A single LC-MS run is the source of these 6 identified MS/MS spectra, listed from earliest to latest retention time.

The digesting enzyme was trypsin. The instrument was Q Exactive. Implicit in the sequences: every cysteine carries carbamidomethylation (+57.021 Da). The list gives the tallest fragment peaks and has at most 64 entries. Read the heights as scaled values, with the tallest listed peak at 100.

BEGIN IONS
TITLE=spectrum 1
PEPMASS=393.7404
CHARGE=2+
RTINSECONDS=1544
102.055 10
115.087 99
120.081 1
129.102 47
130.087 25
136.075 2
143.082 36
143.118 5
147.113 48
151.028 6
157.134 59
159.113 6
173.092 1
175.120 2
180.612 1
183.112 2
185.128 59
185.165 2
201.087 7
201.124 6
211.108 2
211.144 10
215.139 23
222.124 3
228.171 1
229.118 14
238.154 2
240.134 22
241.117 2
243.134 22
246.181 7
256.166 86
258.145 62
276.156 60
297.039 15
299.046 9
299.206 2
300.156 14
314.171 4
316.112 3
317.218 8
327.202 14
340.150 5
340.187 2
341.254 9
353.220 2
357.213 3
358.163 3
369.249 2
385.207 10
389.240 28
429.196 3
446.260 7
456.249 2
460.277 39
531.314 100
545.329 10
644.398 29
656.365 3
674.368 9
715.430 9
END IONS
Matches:
  AAIAAIEK: 0.99
Ions assigned: 102.055 is Imm-E; 115.087 is a2; 129.102 is y1-H2O; 130.087 is y1-NH3; 143.082 is b2; 147.113 is y1; 157.134 is internal-AI-CO; 185.128 is internal-AI; 215.139 is internal-IE-CO; 228.171 is a3; 238.154 is b3-H2O; 243.134 is internal-IE; 256.166 is b3; 258.145 is y2-H2O; 276.156 is y2; 299.206 is a4; 314.171 is internal-AIE; 327.202 is b4; 369.249 is internal-IAAI; 385.207 is internal-AAIE; 389.240 is y3; 460.277 is y4; 531.314 is y5; 644.398 is y6; 715.430 is y7

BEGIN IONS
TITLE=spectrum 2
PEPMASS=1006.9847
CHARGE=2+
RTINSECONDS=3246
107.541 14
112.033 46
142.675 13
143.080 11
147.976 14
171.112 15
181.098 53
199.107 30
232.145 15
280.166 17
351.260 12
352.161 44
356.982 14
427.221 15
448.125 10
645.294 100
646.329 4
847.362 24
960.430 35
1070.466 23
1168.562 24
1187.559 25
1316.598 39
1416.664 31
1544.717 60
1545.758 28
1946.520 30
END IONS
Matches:
  GNPTVEVEVQLSDYSYGR: 0.90
Ions assigned: 171.112 is internal-PT-CO; 181.098 is internal-PT-H2O; 199.107 is internal-PT; 232.145 is y2; 352.161 is b4-H2O; 645.294 is y5; 847.362 is y7; 960.430 is y8; 1070.466 is y9-H2O; 1187.559 is y10; 1316.598 is y11; 1544.717 is y13

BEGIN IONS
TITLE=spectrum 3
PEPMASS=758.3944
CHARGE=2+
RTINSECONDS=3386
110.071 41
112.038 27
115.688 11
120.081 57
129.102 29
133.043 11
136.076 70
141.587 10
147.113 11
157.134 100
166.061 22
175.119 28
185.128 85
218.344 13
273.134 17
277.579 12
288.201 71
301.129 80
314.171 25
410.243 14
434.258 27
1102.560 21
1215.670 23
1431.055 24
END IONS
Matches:
  YHLDLASLEADIR: 0.90
Ions assigned: 110.071 is Imm-H; 136.076 is Imm-Y; 157.134 is internal-LA-CO; 175.119 is y1; 185.128 is internal-LA; 273.134 is a2; 288.201 is y2; 301.129 is b2; 314.171 is internal-LEA; 1102.560 is y10; 1215.670 is y11

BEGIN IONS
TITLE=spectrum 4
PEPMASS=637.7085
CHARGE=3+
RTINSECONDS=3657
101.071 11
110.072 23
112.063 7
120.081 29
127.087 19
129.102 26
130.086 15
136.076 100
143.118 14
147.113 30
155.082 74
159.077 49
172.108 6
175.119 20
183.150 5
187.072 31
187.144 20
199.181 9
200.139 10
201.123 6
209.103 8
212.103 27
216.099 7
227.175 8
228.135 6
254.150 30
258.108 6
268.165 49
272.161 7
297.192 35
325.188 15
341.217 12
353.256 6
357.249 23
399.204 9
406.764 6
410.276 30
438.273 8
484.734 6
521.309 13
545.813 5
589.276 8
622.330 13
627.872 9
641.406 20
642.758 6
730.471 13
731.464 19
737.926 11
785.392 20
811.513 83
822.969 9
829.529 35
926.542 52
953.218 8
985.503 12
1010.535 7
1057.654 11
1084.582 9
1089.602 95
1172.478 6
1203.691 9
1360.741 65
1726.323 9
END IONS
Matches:
  LGPGLIGTIYDGIQRPLK: 0.99
Ions assigned: 101.071 is Imm-Q; 127.087 is internal-GP-CO; 129.102 is y1-H2O; 130.086 is y1-NH3; 136.076 is Imm-Y; 143.118 is a2; 147.113 is y1; 155.082 is internal-GP; 159.077 is internal-GT; 199.181 is internal-LI-CO; 212.103 is internal-GPG; 227.175 is internal-LI; 254.150 is internal-IGT-H2O; 268.165 is b3; 272.161 is internal-IGT; 297.192 is a4; 325.188 is b4; 341.217 is internal-GLIG; 357.249 is y3; 410.276 is a5; 438.273 is b5; 641.406 is y5; 811.513 is y7; 926.542 is y8; 1089.602 is y9; 1360.741 is y12
Looks chimeric with: DAATIAHFVTVYNAVYR/3 at m/z 637.66, with 175.119 is y1; 187.072 is b2; 258.108 is b3; 622.330 is y5; 785.392 is y6; 985.503 is y8; 1084.582 is y9

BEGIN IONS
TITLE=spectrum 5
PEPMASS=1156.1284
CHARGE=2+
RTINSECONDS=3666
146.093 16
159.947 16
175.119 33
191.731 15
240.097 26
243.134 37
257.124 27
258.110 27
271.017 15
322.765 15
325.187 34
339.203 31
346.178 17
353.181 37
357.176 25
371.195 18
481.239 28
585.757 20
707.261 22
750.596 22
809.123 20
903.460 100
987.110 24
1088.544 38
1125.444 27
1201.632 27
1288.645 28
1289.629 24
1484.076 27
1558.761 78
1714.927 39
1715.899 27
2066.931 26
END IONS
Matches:
  IGEAVGIIAAQSIGQPGTQLTMR: 0.90
Ions assigned: 175.119 is y1; 346.178 is internal-LTM; 353.181 is b4-H2O; 357.176 is internal-GEAV; 371.195 is b4; 903.460 is y8; 1088.544 is y10; 1201.632 is y11; 1288.645 is y12; 1558.761 is y15

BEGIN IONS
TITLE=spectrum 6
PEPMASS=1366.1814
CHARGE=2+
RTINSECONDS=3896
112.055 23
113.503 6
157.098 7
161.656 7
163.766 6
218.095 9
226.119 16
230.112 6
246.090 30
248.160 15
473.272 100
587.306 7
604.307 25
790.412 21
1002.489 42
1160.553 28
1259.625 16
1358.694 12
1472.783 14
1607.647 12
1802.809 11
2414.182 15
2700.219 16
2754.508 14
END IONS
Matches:
  NMITGAAQMDGAVLVVSAPDSVMPQTK: 0.90
Ions assigned: 218.095 is a2; 226.119 is internal-PQ; 230.112 is internal-QT; 246.090 is b2; 248.160 is y2; 473.272 is y4; 604.307 is y5; 790.412 is y7; 1002.489 is y9; 1160.553 is y11; 1259.625 is y12; 1358.694 is y13